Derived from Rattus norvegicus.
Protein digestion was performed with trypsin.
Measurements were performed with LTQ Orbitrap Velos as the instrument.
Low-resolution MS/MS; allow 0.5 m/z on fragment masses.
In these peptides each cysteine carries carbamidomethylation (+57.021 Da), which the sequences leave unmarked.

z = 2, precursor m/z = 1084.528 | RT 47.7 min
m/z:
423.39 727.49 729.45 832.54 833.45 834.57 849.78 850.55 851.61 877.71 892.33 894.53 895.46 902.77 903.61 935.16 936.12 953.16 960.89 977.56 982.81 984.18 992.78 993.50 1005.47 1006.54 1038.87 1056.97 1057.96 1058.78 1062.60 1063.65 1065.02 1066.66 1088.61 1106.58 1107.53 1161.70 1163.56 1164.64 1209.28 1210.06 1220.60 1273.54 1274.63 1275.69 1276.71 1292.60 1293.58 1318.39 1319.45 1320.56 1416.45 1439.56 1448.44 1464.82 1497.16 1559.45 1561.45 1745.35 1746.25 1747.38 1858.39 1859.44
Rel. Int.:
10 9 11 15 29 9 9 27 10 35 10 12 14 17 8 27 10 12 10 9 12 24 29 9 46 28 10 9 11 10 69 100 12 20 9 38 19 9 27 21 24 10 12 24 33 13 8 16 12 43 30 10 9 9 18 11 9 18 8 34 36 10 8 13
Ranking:
#1 SPDDASRYITPDQLADLYK	99%
Share of listed intensity explained: 42%
Bonds covered: 9 of 18
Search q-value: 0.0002
Precursor neutral mass: 2167.041 Da
Stretches of unproven order: S1-P2, A5-R7, P11-D12, Q13-D16, L17-K19
Fragment matches:
- y3, 423.39
- y7, 850.55
- y9, 1062.60
- y10, 1163.56
- y12, 1439.56
- y15^2, 877.71
- y16^2, 935.16
- y17^2, 992.78
- b7, 729.45
- b8, 892.33
- b9, 1005.47
- b10, 1106.58
- b12, 1318.39
- y7-H2O, 832.54
- b10-H2O, 1088.61
- y7 iso1, 851.61
- b9 iso1, 1006.54
- b10 iso1, 1107.53
- y10 iso1, 1164.64
- b12 iso1, 1319.45